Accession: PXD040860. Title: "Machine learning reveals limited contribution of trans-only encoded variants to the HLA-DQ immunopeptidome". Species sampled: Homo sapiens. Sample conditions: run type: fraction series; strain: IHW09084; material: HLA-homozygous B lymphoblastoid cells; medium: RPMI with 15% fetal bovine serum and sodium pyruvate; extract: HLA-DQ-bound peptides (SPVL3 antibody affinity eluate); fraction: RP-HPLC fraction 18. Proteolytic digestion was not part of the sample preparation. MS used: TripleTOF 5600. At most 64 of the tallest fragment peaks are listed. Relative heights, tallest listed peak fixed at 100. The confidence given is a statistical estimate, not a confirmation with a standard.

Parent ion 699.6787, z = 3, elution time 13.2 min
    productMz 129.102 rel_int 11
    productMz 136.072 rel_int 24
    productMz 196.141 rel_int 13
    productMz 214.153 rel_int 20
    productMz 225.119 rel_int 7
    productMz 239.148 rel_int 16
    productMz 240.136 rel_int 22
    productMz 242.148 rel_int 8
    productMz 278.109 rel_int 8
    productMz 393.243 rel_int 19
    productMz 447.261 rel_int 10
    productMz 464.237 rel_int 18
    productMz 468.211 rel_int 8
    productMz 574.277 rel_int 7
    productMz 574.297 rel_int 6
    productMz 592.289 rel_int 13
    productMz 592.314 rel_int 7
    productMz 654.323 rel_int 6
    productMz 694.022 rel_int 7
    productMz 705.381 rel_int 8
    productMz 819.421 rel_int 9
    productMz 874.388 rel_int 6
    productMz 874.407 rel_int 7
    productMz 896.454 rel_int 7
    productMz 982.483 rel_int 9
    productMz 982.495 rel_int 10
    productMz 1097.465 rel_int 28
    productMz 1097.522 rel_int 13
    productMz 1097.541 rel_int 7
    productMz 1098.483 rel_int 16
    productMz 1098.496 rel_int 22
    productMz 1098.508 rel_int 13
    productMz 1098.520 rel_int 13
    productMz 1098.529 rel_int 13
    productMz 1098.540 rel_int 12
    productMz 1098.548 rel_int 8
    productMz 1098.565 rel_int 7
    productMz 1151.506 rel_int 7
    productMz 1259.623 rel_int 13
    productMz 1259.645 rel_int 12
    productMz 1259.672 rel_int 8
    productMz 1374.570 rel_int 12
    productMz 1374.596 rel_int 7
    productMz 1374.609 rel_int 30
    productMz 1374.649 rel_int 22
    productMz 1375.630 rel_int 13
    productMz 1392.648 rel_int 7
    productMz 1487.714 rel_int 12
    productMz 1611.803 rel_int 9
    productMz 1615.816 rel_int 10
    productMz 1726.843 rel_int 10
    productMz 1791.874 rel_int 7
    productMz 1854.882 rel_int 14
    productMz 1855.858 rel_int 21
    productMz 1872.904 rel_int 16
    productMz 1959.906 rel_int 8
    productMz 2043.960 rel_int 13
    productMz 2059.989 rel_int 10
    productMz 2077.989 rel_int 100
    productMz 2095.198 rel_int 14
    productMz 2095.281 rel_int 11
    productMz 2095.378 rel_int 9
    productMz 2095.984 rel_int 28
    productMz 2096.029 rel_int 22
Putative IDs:
  QLEDGRTLSDYNIQKEST	firm, 99%
Modifications: none
Elemental formula: C87H141N25O35
Measured neutral mass: 2096.014 Da
Order not fixed by the main ion series: Q1-L2, G5-S9, K15-T18
Peaks accounted for: 214.153 (a(2)), 225.119 (b(2)-NH3), 242.148 (b(2)), 464.237 (y(4)), 468.211 (b(4)-H2O), 574.277 (y(5)-H2O), 592.289 (y(5)), 705.381 (y(6)), 819.421 (y(7)), 896.454 (b(8)-NH3), 982.483 (y(8)), 982.495 (b(9)-H2O), 1097.522 (y(9)), 1098.508 (b(10)-NH3), 1374.609 (b(12)-H2O), 1375.630 (b(12)-NH3), 1392.648 (b(12)), 1487.714 (b(13)-H2O), 1611.803 (y(14)), 1726.843 (y(15)), 1855.858 (y(16)), 1872.904 (b(16)-H2O), 1959.906 (b(17)-H2O)